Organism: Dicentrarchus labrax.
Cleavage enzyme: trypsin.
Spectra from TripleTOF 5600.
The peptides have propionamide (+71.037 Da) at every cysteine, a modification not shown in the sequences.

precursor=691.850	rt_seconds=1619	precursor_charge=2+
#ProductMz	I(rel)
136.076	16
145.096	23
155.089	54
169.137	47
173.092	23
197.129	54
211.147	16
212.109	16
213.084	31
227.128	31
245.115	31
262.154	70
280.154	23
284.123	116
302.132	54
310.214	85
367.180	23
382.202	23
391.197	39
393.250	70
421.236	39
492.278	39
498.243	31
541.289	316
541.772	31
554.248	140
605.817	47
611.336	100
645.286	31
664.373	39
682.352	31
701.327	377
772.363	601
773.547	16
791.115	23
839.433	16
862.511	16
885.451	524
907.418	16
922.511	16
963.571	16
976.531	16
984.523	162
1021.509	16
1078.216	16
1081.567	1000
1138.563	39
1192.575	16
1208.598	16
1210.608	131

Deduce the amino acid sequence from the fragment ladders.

The precursor m/z of 691.850 at charge 2+ translates to a neutral mass of 1381.685 Da.

y series, C-terminal end first, starting from the mass of water plus a proton (19.018):
y2 262.154: +243.136 = a mass that would fit D + K, or R + S
y3 391.197: +129.043 = E
y4 554.248: +163.051 = Y
y5 701.327: +147.079 = F
y6 772.363: +71.036 = A
y7 885.451: +113.088 = L/I
y8 984.523: +99.072 = V
y9 1081.567: +97.044 = P
y10 1210.608: +129.041 = E
Beyond the last y ion, up to the whole peptide (MH+): 172.08 = a mass that would fit A + T

Series: b; read from: N-terminus; start: a proton (1.007):
b2 173.092: +172.085 = a mass that would fit A + T
b3 302.132: +129.040 = E
b ion 611.336: +309.204 = a gap that this step does not resolve
b ion 1208.598: +597.262 = a gap that this step does not resolve
The gap from the last b ion to the whole peptide (MH+, less water) is 156.08, which corresponds to R

The complement of y 262.154 lies 87.05 from b 1208.598: S

Combined: [172.085 Da]EPVLAFYESR. These steps give only the mass of each gap. L is written for L/I.

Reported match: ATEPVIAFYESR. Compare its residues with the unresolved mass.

172.085: AT, 172.085 by calculation
Peptide mass: 1381.688 Da (calculated).

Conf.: 99%
Fragment assignments: Y immonium at 136.076, a2 at 145.096, b2 at 173.092, internal-PV at 197.129, y2 at 262.154, b3-H2O at 284.123, b3 at 302.132, internal-PVI at 310.214, y3 at 391.197, y9++ at 541.289, y4 at 554.248, y10++ at 605.817, b6 at 611.336, b7-H2O at 664.373, y5 at 701.327, y6 at 772.363, y7 at 885.451, y8 at 984.523, y9 at 1081.567, b11 at 1208.598, y10 at 1210.608